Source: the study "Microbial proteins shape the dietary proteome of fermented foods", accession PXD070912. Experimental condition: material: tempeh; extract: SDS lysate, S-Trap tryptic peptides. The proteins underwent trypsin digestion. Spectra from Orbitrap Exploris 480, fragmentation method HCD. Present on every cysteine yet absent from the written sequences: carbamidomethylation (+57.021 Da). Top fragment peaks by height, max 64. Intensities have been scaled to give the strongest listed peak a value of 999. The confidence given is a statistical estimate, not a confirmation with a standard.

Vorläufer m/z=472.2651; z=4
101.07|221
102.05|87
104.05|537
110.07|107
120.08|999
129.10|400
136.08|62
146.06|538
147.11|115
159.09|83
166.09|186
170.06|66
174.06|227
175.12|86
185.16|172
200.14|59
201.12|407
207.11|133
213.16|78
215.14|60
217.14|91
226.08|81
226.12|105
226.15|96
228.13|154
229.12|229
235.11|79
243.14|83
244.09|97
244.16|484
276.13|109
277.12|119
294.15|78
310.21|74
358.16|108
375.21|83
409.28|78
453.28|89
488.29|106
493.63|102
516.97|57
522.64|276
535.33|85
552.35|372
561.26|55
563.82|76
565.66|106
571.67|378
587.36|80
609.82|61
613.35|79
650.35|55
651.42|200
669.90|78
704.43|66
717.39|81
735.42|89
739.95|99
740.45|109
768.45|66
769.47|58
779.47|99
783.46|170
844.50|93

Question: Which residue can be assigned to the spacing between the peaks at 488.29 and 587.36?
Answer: Peak-to-peak difference 99.07; matches valine (V), residue mass 99.07.

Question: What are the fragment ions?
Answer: 147.11 is y1 +K; 244.16 is y2 +P; 375.21 is y3 +M; 488.29 is y4 +L; 587.36 is y5 +V; 844.50 is y8 +GTV; 704.43 is y13 2+; 739.95 is y14 2+ +A; 493.63 is y14 3+; 783.46 is y15 2+ +S; 522.64 is y15 3+; 571.67 is y16 3+ +F; 174.06 is b1 +[Acetyl]-M; 650.35 is b12 2+; 129.10 is y1-H2O; 226.15 is y2-H2O; 769.47 is y7-H2O; 146.06 is a1; 185.16 is VL-CO internal; 201.12 is TV internal; 207.11 is FS-CO internal; 213.16 is VL internal; 235.11 is FS internal; 104.05 is immonium M; 110.07 is immonium H; 120.08 is immonium F; 740.45 is y14 2+ M+1

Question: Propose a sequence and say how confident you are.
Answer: [Acetyl]-MFSAGHKIKGTVVLMPK
Assignment confidence: almost certain
Alternative assignments: none close

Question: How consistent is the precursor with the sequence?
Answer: Error -0.3 ppm vs. calculated m/z 472.2652.

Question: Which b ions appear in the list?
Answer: b1 and b12.

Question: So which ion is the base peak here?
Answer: The peak at m/z 120.08 is assigned to immonium F, which represents the immonium ion of phenylalanine.